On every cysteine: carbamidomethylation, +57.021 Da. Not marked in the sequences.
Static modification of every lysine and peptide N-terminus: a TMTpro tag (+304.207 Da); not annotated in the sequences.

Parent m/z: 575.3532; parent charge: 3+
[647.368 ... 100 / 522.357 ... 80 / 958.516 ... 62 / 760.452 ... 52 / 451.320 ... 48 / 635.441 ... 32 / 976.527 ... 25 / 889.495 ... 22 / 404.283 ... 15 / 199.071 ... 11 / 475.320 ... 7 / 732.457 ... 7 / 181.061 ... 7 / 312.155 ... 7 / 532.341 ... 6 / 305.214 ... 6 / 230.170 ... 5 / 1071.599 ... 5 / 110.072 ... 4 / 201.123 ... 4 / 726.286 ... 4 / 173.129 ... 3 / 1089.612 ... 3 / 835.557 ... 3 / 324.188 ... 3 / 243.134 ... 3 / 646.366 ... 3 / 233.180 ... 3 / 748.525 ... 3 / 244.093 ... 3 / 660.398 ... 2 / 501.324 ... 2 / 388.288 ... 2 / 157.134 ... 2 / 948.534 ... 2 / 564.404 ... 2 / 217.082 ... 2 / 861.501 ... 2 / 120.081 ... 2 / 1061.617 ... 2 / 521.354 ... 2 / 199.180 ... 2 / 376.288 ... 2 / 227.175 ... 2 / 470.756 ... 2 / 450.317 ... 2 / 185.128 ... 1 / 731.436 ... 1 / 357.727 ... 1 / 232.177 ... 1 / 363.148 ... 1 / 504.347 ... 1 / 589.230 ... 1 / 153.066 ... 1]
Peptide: VAGDIESLLAK
ID confidence: 0.99
Also possible: none
Chemical formula: C65[13C]14H136N14[15N]4O23; Theoretical neutral mass: 1723.0377 Da; Mass error: +0.1 ppm; Bond coverage: 10 of 10; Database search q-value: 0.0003; Source protein: Voltage-dependent calcium channel subunit alpha-2/delta-2-like (LOC112542194, A0A9F5JCD1); Observed mass: 1723.038 Da; Order not fixed by the main ion series: none
Annotated peaks:
- b4, 647.368
- y2, 522.357
- b7-H2O, 958.516
- b5, 760.452
- y1, 451.320
- y3, 635.441
- b7, 976.527
- b6, 889.495
- b1, 404.283
- internal ES-H2O, 199.071
- b2, 475.320
- a5, 732.457
- b3, 532.341
- cleaved tag, 305.214
- b8-H2O, 1071.599
- internal SL, 201.123
- internal SL-CO, 173.129
- b8, 1089.612
- y5, 835.557
- internal IE, 243.134
- y4, 748.525
- internal AGD, 244.093
- internal LA-CO, 157.134
- a7, 948.534
- internal ES, 217.082
- a6, 861.501
- a8, 1061.617
- internal LL-CO, 199.180
- a1, 376.288
- internal LL, 227.175
- internal LA, 185.128
- a3, 504.347

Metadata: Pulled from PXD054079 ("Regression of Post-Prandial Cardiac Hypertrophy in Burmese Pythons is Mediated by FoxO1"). The sample comes from Python bivittatus. Sample conditions: material: heart ventricle tissue; mixed: pooled feeding timepoints (TMT multiplex). The sample was digested using trypsin. Spectrometer: Q Exactive HF-X. Multiply charged fragments may be listed at their singly charged m/z, since the data were charge-deconvoluted.